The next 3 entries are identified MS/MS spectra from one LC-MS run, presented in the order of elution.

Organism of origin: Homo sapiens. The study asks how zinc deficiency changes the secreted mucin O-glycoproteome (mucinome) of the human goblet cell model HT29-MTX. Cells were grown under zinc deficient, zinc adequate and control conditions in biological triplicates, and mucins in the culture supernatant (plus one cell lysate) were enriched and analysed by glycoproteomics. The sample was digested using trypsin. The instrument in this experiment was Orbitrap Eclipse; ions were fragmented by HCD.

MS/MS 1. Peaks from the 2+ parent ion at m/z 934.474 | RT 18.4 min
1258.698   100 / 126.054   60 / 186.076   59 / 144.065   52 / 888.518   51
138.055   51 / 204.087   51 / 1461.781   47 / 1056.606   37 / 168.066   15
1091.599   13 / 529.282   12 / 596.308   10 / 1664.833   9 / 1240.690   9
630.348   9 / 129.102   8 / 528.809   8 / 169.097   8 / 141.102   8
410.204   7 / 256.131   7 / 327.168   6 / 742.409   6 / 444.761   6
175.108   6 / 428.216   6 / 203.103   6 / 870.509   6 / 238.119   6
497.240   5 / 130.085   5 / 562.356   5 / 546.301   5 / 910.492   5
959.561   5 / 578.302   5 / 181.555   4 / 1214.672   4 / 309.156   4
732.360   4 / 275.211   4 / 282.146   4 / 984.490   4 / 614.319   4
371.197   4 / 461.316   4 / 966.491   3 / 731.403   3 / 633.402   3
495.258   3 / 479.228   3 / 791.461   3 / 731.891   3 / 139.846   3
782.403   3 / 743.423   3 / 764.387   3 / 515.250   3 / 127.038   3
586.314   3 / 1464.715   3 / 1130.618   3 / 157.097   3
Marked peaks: 1258.698: Y0, 186.076: HexNAc-H2O oxonium, 144.065: HexNAc fragment oxonium, 888.518: y9, 138.055: HexNAc fragment oxonium, 204.087: HexNAc oxonium, 1461.781: Y1, 1056.606: y11, 168.066: HexNAc-2H2O oxonium, 129.102: y1-H2O, 528.809: y11(2+), 169.097: int PA, 141.102: int PA-CO, 256.131: int PGT, 327.168: int APGT, 444.761: y9(2+), 175.108: a2, 428.216: int PGTAT, 203.103: b2, 870.509: y9-H2O, 238.119: int PGT-H2O, 130.085: y1-NH3, 562.356: y5, 959.561: y10, 275.211: y2, 282.146: b3-H2O, 984.490: b11, 371.197: b4, 461.316: y4, 966.491: b11-H2O, 731.403: Y1(2+), 633.402: y6, 495.258: int PAPGTA, 791.461: y8, 515.250: int PGTATS
Top candidate: TTPAPGTATSVKK with O-linked sugar of composition HexNAc3 (+609.238 Da) (unlocalised)
Est. probability: 90%

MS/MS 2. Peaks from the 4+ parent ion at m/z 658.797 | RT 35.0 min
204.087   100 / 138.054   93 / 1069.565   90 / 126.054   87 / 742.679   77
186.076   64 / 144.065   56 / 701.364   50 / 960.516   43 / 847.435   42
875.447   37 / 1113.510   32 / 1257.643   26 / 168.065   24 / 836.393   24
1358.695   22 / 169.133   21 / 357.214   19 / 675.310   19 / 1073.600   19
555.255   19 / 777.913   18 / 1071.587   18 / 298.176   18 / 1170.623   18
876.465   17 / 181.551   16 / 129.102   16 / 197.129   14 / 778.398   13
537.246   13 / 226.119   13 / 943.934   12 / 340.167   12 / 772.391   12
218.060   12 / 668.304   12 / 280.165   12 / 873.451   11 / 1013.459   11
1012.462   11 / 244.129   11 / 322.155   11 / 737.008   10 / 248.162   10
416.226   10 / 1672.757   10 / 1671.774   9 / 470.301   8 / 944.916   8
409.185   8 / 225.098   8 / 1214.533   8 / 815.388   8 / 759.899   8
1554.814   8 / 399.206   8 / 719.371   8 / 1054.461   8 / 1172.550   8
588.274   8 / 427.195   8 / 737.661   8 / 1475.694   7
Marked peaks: 204.087: HexNAc oxonium, 138.054: HexNAc fragment oxonium, 742.679: Y0(3+), 186.076: HexNAc-H2O oxonium, 144.065: HexNAc fragment oxonium, 875.447: y7, 1113.510: Y0(2+), 168.065: HexNAc-2H2O oxonium, 836.393: y14(2+), 169.133: int PV-CO, 675.310: y17(3+), 555.255: b5, 298.176: int PVT, 129.102: y1-H2O, 197.129: int PV, 778.398: y6, 537.246: b5-H2O, 226.119: int QP, 943.934: y16(2+), 340.167: b3, 280.165: int PVT-H2O, 1012.462: y17(2+), 322.155: b3-H2O, 248.162: y2, 416.226: y3-H2O, 1671.774: y14, 409.185: b4-H2O, 225.098: int HS, 1214.533: b11, 1172.550: y9, 427.195: b4
Top candidate: TTHSQPVTSDC[Carbamidomethyl]HPLC[Carbamidomethyl]AWTK plus O-linked sugar of composition HexNAc2 (+406.159 Da), site not determined
Est. probability: 90%

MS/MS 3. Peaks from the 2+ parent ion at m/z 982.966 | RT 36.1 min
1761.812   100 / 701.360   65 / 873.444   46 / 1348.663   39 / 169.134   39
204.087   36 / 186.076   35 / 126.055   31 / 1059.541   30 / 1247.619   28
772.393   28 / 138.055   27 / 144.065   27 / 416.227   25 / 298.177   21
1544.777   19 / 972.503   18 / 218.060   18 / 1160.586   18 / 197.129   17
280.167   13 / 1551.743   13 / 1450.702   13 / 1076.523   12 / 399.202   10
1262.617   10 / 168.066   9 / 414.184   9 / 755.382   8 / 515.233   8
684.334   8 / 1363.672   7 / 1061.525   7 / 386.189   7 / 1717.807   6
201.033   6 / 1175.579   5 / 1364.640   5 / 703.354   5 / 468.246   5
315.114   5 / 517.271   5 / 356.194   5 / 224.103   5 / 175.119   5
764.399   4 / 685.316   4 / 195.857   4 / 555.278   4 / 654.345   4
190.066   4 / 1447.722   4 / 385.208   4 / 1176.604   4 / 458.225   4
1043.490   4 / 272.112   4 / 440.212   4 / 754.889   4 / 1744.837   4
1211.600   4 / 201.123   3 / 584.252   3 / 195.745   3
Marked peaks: 1761.812: Y0, 701.360: y7, 873.444: y9, 1348.663: y14, 169.134: int PV-CO, 204.087: HexNAc oxonium, 186.076: HexNAc-H2O oxonium, 1059.541: y11, 1247.619: y13, 772.393: y8, 138.055: HexNAc fragment oxonium, 144.065: HexNAc fragment oxonium, 416.227: y4, 298.177: int PVT, 1544.777: y16, 972.503: y10, 218.060: b2, 1160.586: y12, 197.129: int PV, 280.167: int PVT-H2O, 399.202: y4-NH3, 168.066: HexNAc-2H2O oxonium, 414.184: b4, 755.382: y8-NH3, 515.233: b5, 684.334: y7-NH3, 315.114: b3, 517.271: y5, 175.119: y1, 764.399: y16-NH3(2+), 190.066: a2, 1447.722: y15, 385.208: int PVTS, 1043.490: b11-H2O, 201.123: int VT, 584.252: b6-H2O
Top candidate: GC[Carbamidomethyl]PVTSTSVTAPSTPSGR with O-linked sugar of composition HexNAc1 (+203.079 Da); the site is not settled
Est. probability: 90%